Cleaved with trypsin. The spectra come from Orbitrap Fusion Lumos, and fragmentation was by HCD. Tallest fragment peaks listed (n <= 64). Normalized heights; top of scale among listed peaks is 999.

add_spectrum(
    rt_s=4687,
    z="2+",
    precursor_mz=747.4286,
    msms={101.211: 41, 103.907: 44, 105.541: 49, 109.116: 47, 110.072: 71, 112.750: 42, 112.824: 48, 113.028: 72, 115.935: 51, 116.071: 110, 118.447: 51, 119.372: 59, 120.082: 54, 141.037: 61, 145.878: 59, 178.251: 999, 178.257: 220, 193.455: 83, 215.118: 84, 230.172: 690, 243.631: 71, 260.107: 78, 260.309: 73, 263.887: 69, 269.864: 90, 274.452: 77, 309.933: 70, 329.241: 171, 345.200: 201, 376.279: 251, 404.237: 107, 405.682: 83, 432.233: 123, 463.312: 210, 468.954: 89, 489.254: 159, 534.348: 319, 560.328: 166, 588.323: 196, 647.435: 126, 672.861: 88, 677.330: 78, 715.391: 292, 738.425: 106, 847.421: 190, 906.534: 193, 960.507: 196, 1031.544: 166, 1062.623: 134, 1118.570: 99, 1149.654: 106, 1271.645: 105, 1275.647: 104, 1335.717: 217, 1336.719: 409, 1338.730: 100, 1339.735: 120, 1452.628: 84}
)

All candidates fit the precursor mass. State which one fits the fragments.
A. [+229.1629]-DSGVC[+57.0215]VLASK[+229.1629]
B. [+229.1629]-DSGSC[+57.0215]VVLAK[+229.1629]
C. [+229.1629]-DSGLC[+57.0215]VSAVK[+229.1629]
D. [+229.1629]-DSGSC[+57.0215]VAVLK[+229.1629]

A, which is [+229.1629]-DSGVC[+57.0215]VLASK[+229.1629]. The matched b and y ions number 15 for A, 7 for B, 7 for C and 7 for D.

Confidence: 0.99
Interpreted peaks:
m/z 230.172: whole tag
m/z 345.200: b1
m/z 376.279: y1
m/z 404.237: a2
m/z 432.233: b2
m/z 463.312: y2
m/z 489.254: b3
m/z 534.348: y3
m/z 560.328: a4
m/z 588.323: b4
m/z 647.435: y4
m/z 738.425: precursor-H2O²⁺
m/z 847.421: b6
m/z 906.534: y6
m/z 960.507: b7
m/z 1031.544: b8
m/z 1062.623: y8
m/z 1118.570: b9
m/z 1149.654: y9